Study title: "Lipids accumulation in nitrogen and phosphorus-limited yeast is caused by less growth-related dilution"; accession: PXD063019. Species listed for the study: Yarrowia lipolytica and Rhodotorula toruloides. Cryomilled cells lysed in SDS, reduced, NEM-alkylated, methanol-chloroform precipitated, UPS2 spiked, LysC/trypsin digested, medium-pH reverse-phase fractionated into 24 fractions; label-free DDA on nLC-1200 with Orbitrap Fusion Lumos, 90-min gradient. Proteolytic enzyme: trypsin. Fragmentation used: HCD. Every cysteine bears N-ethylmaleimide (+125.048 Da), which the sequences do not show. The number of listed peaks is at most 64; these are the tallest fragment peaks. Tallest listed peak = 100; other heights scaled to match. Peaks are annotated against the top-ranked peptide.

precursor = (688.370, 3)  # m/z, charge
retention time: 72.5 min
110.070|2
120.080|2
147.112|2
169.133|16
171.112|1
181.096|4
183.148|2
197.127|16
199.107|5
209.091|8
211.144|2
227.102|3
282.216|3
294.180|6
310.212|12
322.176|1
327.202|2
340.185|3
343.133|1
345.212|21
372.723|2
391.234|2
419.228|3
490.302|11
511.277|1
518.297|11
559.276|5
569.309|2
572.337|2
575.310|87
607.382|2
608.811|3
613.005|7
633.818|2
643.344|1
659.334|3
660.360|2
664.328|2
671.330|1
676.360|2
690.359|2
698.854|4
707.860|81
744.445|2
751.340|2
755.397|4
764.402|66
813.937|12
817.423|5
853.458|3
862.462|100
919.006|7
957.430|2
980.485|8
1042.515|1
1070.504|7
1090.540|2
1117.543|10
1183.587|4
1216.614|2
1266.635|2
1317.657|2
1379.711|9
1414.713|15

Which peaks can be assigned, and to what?
147.11	y1
345.21	y3
572.34	y6
817.42	y8
980.49	y9
1117.54	y10
559.28	y10²⁺
1216.61	y11
608.81	y11²⁺
1317.66	y12
659.33	y12²⁺
1414.71	y13
707.86	y13²⁺
764.40	y14²⁺
813.94	y15²⁺
862.46	y16²⁺
575.31	y16³⁺
919.01	y17²⁺
613.01	y17³⁺
227.10	b2
340.19	b3
327.20	y3-H2O
698.85	y13-H2O²⁺
755.40	y14-H2O²⁺
853.46	y16-H2O²⁺
209.09	b2-H2O
322.18	b3-H2O
419.23	b4-H2O
518.30	b5-H2O
199.11	a2
169.13	int(PV-CO)
171.11	int(GI)
183.15	int(PI-CO)
197.13	int(PV)
211.14	int(PI)
310.21	int(IPV)
607.38	int(PVLPTV)
110.07	Imm-H

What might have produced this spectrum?
EPIPVLPTVHYNMGGIPTK - 99%